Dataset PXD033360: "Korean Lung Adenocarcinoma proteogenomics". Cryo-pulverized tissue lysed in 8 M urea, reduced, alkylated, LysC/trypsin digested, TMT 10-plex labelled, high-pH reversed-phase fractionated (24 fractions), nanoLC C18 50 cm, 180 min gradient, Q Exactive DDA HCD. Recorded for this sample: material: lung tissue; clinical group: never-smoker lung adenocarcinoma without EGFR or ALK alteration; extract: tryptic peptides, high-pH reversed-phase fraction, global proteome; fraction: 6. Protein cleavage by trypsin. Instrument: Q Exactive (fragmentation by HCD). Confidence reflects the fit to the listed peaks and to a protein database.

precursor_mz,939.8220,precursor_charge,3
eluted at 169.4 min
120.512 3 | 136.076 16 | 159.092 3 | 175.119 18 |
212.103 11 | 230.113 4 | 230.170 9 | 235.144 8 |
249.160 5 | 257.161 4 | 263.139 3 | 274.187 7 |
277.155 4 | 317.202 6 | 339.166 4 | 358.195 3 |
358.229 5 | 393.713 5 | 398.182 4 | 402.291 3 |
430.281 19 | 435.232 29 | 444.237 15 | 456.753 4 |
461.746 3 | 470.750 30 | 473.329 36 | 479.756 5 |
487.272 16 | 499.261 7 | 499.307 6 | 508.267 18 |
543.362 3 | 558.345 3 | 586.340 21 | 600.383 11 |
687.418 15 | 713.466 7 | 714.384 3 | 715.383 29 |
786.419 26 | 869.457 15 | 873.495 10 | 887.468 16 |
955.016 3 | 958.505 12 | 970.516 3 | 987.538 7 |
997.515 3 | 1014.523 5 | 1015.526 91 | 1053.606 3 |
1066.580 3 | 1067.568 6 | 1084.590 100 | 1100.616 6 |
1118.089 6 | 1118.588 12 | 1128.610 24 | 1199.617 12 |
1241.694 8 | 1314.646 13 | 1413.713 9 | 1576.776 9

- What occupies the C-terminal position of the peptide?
  R (arginine).

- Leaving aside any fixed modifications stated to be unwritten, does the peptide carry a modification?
  Yes. Present: a TMT 6/10/11-plex tag on the N-terminus.

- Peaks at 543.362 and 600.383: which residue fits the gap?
  The difference is 57.021, which corresponds to glycine (G), residue mass 57.021.

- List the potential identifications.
  [TMT6plex]-QEVEATAGLLYVDDPNWSGIGVVR 0.99

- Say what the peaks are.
  Imm-Y = 136.076, Imm-W = 159.092, y1 = 175.119, PN internal = 212.103, TAG internal = 230.113, tag ion = 230.170, YV-CO internal = 235.144, LY-CO internal = 249.160, y2-NH3 = 257.161, YV internal = 263.139, y2 = 274.187, LY internal = 277.155, b1 = 358.229, PNW internal = 398.182, y4 = 430.281, b2 = 487.272, y5 = 543.362, a3 = 558.345, b3 = 586.340, y6 = 600.383, y7 = 687.418, b4 = 715.383, b5 = 786.419, b6-H2O = 869.457, y8 = 873.495, b6 = 887.468, b7 = 958.505, y9-NH3 = 970.516, y9 = 987.538, b8-H2O = 997.515, b8 = 1015.526, y10-H2O = 1066.580, y10-NH3 = 1067.568, y10 = 1084.590, a9 = 1100.616, b9 = 1128.610, y11 = 1199.617, b10 = 1241.694, y12 = 1314.646, y13 = 1413.713, y14 = 1576.776

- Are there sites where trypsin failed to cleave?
  It has none.